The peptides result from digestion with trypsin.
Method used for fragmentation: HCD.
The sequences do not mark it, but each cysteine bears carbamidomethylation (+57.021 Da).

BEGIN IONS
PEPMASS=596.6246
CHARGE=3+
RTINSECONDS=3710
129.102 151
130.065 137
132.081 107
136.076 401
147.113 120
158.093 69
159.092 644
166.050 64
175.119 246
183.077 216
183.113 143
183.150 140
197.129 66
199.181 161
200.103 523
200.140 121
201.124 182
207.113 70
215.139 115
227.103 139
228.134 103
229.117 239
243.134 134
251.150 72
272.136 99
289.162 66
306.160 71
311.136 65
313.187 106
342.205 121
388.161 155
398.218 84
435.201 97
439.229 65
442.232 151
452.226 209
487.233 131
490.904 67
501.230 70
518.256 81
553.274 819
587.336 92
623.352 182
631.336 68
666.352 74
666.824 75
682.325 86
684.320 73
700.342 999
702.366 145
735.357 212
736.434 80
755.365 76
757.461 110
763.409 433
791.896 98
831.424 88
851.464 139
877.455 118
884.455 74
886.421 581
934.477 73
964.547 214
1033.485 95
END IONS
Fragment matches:
immonium Y 136.076
y1-NH3 158.093
immonium W 159.092
y1 175.119
b2-NH3 183.077
b2 200.103
internal IE-CO 215.139
internal IE 243.134
y2-NH3 272.136
y2 289.162
b3 313.187
y3-NH3 435.201
b4 442.232
y3 452.226
y4 553.274
y5-H2O 682.325
y5 700.342
b7 755.365
y6 886.421
y7 1033.485
Sequences that fit:
#1 AQIEAQNFWFTYNR	secure, 99%
Modified residues: none
Elemental formula: C83H114N22O23
Theoretical neutral mass: 1786.8427 Da
Bonds covered: 10 of 13
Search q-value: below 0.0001
Order not fixed by the main ion series: A1-Q2, A5-N7